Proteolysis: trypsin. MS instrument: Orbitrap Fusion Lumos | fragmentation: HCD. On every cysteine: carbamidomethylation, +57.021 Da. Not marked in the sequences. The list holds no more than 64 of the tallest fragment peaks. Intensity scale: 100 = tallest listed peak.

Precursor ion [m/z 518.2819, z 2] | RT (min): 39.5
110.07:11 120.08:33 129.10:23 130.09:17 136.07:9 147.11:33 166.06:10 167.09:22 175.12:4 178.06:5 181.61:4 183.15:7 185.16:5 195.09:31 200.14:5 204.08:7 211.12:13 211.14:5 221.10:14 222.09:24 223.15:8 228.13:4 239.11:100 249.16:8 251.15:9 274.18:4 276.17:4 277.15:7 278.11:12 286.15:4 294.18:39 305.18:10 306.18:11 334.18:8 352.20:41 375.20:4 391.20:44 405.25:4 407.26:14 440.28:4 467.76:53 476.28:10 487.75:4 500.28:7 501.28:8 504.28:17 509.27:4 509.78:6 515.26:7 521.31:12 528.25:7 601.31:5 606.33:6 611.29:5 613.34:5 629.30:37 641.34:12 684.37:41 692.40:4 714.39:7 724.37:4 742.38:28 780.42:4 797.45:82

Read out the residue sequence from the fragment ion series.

Precursor (2+) at m/z 518.2819: neutral mass 1034.549 Da.

For the y series, read from the C-terminus and start from water plus a proton (19.018):
y1 147.11: +128.09 = K
y2 294.18: +147.07 = F
y3 407.26: +113.08 = L/I
y4 521.31: +114.05 = N
y5 684.37: +163.06 = Y
y6 797.45: +113.08 = L/I
Last y ion to MH+: 238.11 = possibly H + T

Start at 1.007 (a proton) and follow the b series from the N-terminus:
b2 239.11: +238.10 = possibly H + T
b3 352.20: +113.09 = L/I
b4 515.26: +163.06 = Y
b5 629.30: +114.04 = N
b6 742.38: +113.08 = L/I
From the end of the b ladder to the whole peptide (MH+, less water): 275.17 = possibly F + K

From these steps alone: [gap 238.10]LYNLFK. I and L are not distinguished.

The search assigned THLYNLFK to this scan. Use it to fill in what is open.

Gap 238.10 -> TH (238.107)
Calculated mass 1034.555 Da; observed 1034.549 Da.

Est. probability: 99%
Fragment annotation:
110.07 immonium H
120.08 immonium F
129.10 y1-H2O
130.09 y1-NH3
136.07 immonium Y
147.11 y1
200.14 internal NL-CO
211.12 a2
221.10 b2-H2O
223.15 internal HL-CO
228.13 internal NL
239.11 b2
251.15 internal HL
276.17 y2-H2O
277.15 y2-NH3
278.11 internal YN
294.18 y2
334.18 b3-H2O
352.20 b3
375.20 internal NLF
391.20 internal LYN
407.26 y3
467.76 y7(2+)
504.28 y4-NH3
509.27 p-H2O(2+)
515.26 b4
521.31 y4
528.25 internal HLYN
601.31 a5
611.29 b5-H2O
629.30 b5
684.37 y5
714.39 a6
724.37 b6-H2O
742.38 b6
780.42 y6-NH3
797.45 y6